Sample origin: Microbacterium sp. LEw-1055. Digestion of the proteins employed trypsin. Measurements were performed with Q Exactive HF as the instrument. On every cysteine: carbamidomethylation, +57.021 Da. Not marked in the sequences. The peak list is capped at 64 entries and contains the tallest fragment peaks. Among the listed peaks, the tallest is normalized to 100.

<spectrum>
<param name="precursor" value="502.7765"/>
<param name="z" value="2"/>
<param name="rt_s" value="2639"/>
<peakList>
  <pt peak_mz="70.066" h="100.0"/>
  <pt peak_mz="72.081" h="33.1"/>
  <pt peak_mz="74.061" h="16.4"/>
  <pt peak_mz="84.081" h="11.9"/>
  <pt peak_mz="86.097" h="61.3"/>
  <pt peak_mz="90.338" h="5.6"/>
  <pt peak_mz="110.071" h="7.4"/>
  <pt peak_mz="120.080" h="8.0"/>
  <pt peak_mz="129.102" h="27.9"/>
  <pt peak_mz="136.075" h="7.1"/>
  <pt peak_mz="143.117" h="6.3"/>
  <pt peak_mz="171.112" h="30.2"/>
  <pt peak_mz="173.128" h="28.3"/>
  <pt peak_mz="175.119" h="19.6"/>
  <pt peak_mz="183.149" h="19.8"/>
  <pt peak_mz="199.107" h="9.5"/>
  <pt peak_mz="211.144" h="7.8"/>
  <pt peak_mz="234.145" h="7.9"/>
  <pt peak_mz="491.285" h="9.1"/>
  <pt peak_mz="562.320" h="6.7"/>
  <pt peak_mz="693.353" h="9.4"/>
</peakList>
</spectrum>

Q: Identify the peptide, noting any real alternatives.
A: TPLMASGLSK (firm)

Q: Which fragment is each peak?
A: 70.07 is P immonium, 86.10 is L/I immonium, 171.11 is a2, 129.10 is y1-H2O, 183.15 is internal PL-CO, 74.06 is a1, 84.08 is K-NH3 immonium, 199.11 is b2, 693.35 is y7, 491.29 is y5, 234.15 is y2, 211.14 is internal PL, 562.32 is y6

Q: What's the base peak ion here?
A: That's P immonium at m/z 70.066, in other words the immonium ion of proline.

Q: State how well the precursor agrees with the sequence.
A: Taking 502.7759 as the calculated m/z, the error equals +1.2 ppm.

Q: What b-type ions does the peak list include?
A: b2.